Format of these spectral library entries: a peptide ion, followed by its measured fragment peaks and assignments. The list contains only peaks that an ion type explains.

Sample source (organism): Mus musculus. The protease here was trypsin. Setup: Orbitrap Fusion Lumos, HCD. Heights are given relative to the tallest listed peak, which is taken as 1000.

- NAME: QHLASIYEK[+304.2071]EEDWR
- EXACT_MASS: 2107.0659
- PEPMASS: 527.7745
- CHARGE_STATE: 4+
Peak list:
806.423: 117 <internal K[+304.2071]EED> / 734.311: 217 <y5> / 729.863: 215 <y8++> / 650.363: 152 <b6> /
648.331: 221 <y7++> / 639.324: 98 <y7-H2O++> / 632.352: 204 <b6-H2O> / 605.269: 105 <y4> /
583.810: 238 <y6++> / 562.353: 94 <internal EK[+304.2071]> / 537.278: 171 <b5> / 519.268: 150 <b5-H2O> /
476.226: 98 <y3> / 433.218: 110 <b4-NH3> / 379.209: 104 <b3> / 362.179: 96 <b3-NH3> /
361.198: 1000 <y2> / 305.215: 307 <intact tag> / 293.113: 81 <internal YE> / 266.125: 108 <b2> /
265.118: 78 <internal YE-CO> / 249.098: 167 <b2-NH3> / 248.114: 85 <b2-H2O> / 175.119: 147 <y1> /
159.092: 74 <imm. W> / 136.076: 804 <imm. Y> / 110.071: 111 <imm. H> / 102.055: 95 <imm. E>
How sure: 0.99